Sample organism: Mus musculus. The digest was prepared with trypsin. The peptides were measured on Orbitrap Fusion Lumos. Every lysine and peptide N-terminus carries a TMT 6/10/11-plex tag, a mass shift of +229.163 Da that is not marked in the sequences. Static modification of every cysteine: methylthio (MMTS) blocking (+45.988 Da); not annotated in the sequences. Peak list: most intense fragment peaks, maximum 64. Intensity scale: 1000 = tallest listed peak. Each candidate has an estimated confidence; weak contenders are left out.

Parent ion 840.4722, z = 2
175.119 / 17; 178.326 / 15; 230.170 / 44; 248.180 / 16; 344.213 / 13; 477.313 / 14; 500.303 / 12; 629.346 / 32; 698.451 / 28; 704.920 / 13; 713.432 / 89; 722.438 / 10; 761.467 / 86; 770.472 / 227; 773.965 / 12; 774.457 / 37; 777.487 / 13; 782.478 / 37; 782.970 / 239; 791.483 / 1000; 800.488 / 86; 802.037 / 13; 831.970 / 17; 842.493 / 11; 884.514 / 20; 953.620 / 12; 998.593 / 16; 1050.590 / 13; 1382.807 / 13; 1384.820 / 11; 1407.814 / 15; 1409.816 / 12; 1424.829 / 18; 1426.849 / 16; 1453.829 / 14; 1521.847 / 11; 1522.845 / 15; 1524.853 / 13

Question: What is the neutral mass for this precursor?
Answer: 1678.930 Da, which is the difference m/z − 1.00728 multiplied by 2.

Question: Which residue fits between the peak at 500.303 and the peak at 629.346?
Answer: The two peaks differ by 129.043; this matches glutamate (E), residue mass 129.043.

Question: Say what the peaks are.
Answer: {"y1": 175.119, "b1": 344.213, "b3": 500.303, "b4": 629.346, "b6": 884.514, "y4-H3PO4": 698.451, "y6-H3PO4": 953.620, "y6-H3PO4^2+": 477.313, "b8-H3PO4": 1050.590, "p-H3PO4^2+": 791.483, "cleaved tag": 230.170}

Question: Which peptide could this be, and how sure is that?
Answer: NGVEVRPS(+79.97)KR, probability 99%

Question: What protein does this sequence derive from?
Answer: Myosin-binding protein C, fast-type (Mybpc2, Q5XKE0), residues 469 to 478.

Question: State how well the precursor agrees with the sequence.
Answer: Expected m/z 840.4716; deviation +0.8 ppm.